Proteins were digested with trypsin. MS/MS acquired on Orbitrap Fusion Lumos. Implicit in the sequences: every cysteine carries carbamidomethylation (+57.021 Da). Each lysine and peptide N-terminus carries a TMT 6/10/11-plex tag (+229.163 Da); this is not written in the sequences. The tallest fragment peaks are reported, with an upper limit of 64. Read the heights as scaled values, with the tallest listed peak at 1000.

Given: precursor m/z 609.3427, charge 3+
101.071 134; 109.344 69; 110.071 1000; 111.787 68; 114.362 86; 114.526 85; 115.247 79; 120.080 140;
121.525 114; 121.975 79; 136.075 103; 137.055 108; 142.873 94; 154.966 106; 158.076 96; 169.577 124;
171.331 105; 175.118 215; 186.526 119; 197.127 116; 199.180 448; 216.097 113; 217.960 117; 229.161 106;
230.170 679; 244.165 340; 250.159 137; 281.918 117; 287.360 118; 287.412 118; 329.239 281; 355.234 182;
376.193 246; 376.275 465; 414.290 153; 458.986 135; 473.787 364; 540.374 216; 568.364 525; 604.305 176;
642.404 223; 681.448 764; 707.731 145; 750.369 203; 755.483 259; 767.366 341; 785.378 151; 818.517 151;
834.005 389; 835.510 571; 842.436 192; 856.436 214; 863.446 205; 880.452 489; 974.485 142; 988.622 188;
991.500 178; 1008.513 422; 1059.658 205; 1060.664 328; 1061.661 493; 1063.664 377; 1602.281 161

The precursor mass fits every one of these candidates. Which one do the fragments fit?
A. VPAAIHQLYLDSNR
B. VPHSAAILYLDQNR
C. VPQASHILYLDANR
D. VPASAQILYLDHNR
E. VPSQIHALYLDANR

Chosen: A (VPAAIHQLYLDSNR). The b and y ion matches total 12 for A, 2 for B, 3 for C, 2 for D and 3 for E.

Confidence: 0.99
Assigned peaks: imm(Q) = 101.071 | imm(H) = 110.071 | imm(Y) = 136.075 | y1 = 175.118 | intact tag = 230.170 | b1 = 329.239 | y3 = 376.193 | b7^2 = 473.787 | a4 = 540.374 | b4 = 568.364 | y5 = 604.305 | b5 = 681.448 | y6 = 767.366 | b6 = 818.517 | y7 = 880.452 | y8 = 1008.513 | b8 = 1059.658